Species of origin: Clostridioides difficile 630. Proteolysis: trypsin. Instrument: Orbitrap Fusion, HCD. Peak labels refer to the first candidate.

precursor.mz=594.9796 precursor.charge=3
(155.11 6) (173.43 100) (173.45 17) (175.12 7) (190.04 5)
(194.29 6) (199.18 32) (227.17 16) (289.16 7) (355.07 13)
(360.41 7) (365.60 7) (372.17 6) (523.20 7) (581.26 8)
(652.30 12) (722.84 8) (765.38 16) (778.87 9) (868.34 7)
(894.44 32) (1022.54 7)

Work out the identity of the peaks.
175.12,y1
289.16,y2
581.26,y4
652.30,y5
765.38,y6
894.44,y7
1022.54,y8
778.87,y12²⁺
227.17,b2
199.18,a2

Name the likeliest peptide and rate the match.
ILLEEYKELAYENR (0.99)

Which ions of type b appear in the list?
b2.

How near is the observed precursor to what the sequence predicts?
Calculation gives m/z 594.9806, hence an error of -1.7 ppm.

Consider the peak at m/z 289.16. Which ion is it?
The peak at m/z 289.16 belongs to y2, i.e. the last 2 residues (NR), charge 1+.

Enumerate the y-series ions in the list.
y1, y2, y4, y5, y6, y7, y8 and y12.